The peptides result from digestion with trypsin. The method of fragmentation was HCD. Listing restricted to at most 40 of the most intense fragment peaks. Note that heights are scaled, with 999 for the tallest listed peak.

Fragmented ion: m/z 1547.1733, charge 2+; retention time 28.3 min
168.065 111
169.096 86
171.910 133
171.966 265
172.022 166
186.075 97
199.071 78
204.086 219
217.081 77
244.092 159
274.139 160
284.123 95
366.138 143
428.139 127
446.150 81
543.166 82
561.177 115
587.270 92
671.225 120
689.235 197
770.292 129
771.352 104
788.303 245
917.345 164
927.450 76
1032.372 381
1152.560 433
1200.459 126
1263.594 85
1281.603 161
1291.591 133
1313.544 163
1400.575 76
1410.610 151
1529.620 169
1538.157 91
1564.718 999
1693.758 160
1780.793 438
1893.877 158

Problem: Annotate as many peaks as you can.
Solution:
274.139  y3
587.270  y6
771.352  y8
927.450  y9
1152.560  y11
1281.603  y12
1564.718  y15
1693.758  y16
1780.793  y17
1893.877  y18
446.150  b5
561.177  b6
689.235  b7
788.303  b8
917.345  b9
1032.372  b10
1200.459  b12
1313.544  b13
1400.575  b14
1529.620  b15
1410.610  b27^2
1263.594  y12-18
428.139  b5-18
543.166  b6-18
671.225  b7-18
770.292  b8-18
1538.157  precursor-18^2
169.096  PA internal
199.071  SE-18 internal
217.081  SE internal
244.092  DQ internal
284.123  DPA internal

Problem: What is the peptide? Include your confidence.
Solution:
1. DGGSEDQVEDPALSEPGEEPQRPSPSEPGT (confidence 99%)